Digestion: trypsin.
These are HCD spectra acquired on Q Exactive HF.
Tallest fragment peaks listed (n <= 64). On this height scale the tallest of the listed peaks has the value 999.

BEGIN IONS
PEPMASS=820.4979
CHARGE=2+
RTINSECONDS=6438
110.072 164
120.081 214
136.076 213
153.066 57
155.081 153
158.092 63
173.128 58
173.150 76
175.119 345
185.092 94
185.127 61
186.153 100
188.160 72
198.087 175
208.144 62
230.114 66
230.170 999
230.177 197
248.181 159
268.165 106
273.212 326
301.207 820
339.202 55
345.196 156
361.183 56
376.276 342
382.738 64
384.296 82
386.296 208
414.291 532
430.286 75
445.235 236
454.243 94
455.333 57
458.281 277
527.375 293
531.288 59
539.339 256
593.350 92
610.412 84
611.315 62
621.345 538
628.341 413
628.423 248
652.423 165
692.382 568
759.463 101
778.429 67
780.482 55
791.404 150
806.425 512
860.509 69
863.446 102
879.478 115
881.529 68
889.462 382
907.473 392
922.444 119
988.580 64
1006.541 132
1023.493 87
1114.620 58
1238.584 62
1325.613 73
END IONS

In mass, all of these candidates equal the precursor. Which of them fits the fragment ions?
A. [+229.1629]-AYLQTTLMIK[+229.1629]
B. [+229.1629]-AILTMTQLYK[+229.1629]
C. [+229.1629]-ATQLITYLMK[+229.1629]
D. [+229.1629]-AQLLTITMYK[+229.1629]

B = [+229.1629]-AILTMTQLYK[+229.1629]. The matched b and y ions number 2 for A, 11 for B, 2 for C and 3 for D.

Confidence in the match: 0.99
Marked peaks: 136.076 immonium Y, 230.170 intact tag, 273.212 a1+, 301.207 b1+, 376.276 y1+, 386.296 a2+, 414.291 b2+, 527.375 b3+, 539.339 y2+, 610.412 b4-H2O+, 628.423 b4+, 652.423 y3+, 759.463 b5+, 780.482 y4+, 860.509 b6+, 881.529 y5+